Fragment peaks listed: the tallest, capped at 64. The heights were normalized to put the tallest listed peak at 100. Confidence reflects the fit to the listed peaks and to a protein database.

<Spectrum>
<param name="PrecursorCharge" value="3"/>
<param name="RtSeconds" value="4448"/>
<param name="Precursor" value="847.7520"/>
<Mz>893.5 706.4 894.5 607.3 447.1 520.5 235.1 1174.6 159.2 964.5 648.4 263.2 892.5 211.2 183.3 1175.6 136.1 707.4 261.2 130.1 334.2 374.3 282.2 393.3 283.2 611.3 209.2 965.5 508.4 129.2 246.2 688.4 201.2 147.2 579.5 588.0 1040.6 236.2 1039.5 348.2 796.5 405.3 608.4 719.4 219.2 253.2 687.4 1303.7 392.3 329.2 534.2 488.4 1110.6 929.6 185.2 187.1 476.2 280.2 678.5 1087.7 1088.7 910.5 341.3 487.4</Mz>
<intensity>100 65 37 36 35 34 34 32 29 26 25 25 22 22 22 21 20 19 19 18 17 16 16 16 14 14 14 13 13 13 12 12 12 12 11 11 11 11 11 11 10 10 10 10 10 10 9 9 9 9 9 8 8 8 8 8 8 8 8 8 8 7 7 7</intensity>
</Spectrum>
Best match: HAAIDVVWM[Oxidation]AEQPLAPGQSYDVK (confidence 0.99)
PTMs: oxidation on M9; Molecular formula: C114H173N29O35S; Calculated mass: 2540.2370 Da; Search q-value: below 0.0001
Annotated peaks: 147.2 y1 | 246.2 y2 | 611.3 y5 | 796.5 y7 | 893.5 y8 | 964.5 y9 | 1174.6 y11 | 588.0 y11++ | 209.2 b2 | 280.2 b3 | 393.3 b4 | 508.4 b5 | 607.3 b6 | 706.4 b7 | 892.5 b8 | 1039.5 b9 | 520.5 b9++ | 1110.6 b10 | 129.2 y1-H2O | 130.1 y1-NH3 | 688.4 b7-H2O | 678.5 a7 | 447.1 b8++ or y8++ | 136.1 imm Y | 159.2 imm W | 608.4 b6 M+1 | 707.4 b7 M+1 | 894.5 y8 M+1 | 965.5 y9 M+1 | 1175.6 y11 M+1

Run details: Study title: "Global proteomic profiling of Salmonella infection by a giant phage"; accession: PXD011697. Conditions of this sample: organism: Salmonella enterica serovar Typhimurium; material: cells; medium: M9CA medium with glucose. Proteins were cut into peptides with trypsin. The mass spectrometer used for acquisition was Orbitrap Fusion Lumos. Fragment tolerance: 0.5 m/z.